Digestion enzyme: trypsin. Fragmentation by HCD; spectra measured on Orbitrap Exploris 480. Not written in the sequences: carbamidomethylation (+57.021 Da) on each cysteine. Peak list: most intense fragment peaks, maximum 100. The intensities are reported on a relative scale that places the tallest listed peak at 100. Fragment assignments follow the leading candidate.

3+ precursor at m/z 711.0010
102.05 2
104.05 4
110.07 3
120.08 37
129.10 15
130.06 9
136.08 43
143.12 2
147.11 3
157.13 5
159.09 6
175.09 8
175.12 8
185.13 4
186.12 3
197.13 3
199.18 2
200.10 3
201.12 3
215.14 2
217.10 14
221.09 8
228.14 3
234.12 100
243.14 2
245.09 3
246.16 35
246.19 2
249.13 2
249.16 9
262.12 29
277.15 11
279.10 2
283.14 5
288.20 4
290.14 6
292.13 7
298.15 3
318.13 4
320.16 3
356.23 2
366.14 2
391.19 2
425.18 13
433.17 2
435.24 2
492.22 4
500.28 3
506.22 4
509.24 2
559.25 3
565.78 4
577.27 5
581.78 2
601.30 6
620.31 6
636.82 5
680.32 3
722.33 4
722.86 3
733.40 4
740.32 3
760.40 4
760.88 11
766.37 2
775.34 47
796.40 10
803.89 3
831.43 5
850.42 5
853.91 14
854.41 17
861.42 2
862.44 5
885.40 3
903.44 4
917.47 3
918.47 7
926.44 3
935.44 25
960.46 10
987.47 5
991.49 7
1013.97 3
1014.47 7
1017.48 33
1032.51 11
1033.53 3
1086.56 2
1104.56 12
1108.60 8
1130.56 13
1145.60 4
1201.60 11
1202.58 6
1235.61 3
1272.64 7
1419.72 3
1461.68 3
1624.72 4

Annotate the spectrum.
175.12 (y1) | 246.16 (y2) | 492.22 (y4) | 775.34 (y7) | 903.44 (y8) | 960.46 (y9) | 1017.48 (y10) | 509.24 (y10++) | 1130.56 (y11) | 565.78 (y11++) | 1201.60 (y12) | 601.30 (y12++) | 1272.64 (y13) | 636.82 (y13++) | 1419.72 (y14) | 760.88 (y15++) | 796.40 (y16++) | 853.91 (y17++) | 935.44 (y18++) | 262.12 (b2) | 425.18 (b3) | 926.44 (y18-H2O++) | 245.09 (b2-NH3) | 234.12 (a2) | 157.13 (internal AL-CO) | 185.13 (internal AL) | 186.12 (internal GK) | 228.14 (internal LGG) | 279.10 (internal YD) | 320.16 (internal ATF) | 102.05 (immonium E) | 104.05 (immonium M) | 120.08 (immonium F) | 136.08 (immonium Y) | 854.41 (y17++ isotope)

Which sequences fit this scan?
NFYDATFAALGGKPGEMDAR
Conf.: almost certain, 99%
Alternatives: none